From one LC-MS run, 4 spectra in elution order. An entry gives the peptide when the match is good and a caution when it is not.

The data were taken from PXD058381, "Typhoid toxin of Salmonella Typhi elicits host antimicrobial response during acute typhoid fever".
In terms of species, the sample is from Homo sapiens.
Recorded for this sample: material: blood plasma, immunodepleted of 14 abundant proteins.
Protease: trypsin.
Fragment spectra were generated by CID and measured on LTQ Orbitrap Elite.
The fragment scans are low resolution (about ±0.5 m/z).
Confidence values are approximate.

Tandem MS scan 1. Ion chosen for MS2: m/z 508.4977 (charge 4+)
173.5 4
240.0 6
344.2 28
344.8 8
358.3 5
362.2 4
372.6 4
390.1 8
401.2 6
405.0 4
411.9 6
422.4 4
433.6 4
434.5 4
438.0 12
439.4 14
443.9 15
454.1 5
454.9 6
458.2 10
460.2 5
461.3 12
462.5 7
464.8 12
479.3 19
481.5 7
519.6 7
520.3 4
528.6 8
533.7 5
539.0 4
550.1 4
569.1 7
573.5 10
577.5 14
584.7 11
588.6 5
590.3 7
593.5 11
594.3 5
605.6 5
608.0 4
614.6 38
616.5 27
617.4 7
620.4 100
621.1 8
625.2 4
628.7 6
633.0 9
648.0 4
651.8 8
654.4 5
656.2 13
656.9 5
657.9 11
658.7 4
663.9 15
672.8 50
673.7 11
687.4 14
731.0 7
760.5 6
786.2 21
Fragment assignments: none
Putative peptide: unassigned

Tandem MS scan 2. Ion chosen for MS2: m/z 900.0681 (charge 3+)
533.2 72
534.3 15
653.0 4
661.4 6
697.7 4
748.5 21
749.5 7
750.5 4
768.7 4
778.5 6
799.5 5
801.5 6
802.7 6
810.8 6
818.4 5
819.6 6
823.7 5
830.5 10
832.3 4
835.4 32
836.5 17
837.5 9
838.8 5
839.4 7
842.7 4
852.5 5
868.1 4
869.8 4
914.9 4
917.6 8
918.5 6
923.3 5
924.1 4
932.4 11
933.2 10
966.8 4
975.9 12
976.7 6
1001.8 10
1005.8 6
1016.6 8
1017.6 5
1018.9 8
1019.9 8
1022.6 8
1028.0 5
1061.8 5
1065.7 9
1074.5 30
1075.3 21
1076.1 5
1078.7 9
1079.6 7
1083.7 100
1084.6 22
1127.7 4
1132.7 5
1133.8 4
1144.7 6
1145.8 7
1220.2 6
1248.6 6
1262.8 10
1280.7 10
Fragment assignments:
ion	m/z
y4	533.2
y6 +SQ	748.5
y7 +S	835.4
y9 +GW	1078.7
y11 +SD	1280.7
y12^2 +L	697.7
y21^2	1220.2
y22^2 +G	1248.6
b9	917.6
b10 +V	1016.6
b11 +Q[+0.9840]	1145.8
b16^2	839.4
b18^2 +WS	975.9
b20^2 +SQ	1083.7
b23^2 +PTC[+57.0215]	1262.8
b8-NH3	801.5
b16-H2O^2	830.5
y4 iso1	534.3
y6 iso1	749.5
y7 iso1	836.5
b9 iso1	918.5
b10 iso1	1017.6
y9 iso1	1079.6
Putative peptide: TTGGKDEEVVQ[+0.9840]C[+57.0215]LSDGWSSQPTC[+57.0215]R 70%; alternatively TTGGKDEEVVQC[+57.0215]LSDGWSSQPTC[+57.0215]R picked at isotope +1 10%

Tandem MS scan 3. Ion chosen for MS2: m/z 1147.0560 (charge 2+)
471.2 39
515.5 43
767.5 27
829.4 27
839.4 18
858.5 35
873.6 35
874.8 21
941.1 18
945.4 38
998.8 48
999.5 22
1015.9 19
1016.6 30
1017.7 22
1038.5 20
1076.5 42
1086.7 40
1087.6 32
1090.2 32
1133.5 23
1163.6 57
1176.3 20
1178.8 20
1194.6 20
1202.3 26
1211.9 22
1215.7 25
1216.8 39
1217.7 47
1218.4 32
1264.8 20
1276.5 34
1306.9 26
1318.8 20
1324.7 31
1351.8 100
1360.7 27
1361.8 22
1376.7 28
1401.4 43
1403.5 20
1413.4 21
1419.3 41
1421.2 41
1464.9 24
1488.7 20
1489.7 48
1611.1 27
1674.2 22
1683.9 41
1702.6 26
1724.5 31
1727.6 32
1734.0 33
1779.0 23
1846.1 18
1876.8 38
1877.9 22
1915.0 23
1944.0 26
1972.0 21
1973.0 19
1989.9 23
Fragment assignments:
ion	m/z
y8	1076.5
y9 +S	1163.6
y11 +GM	1351.8
y12 +I	1464.9
b8	829.4
b10 +IG	999.5
b12 +MS	1217.7
b16	1727.6
b18 +ML	1972.0
b18 iso1	1973.0
Putative peptide: [+27.9949]-IVEGSDAEIGMSPWQVMLFR 40%

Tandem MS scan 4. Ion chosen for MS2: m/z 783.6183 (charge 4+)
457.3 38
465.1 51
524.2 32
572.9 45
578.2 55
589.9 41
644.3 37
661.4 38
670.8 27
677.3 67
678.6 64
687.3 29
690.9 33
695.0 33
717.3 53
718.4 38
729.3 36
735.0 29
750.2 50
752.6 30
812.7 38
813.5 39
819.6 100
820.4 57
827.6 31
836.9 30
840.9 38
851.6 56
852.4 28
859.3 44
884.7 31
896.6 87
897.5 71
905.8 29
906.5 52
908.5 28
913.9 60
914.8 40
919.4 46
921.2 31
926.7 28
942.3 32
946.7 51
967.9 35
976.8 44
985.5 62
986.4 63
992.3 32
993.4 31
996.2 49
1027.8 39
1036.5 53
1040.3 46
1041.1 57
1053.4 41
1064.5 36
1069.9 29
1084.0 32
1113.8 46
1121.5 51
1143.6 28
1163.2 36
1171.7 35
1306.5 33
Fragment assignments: none
Putative peptide: no peptide assigned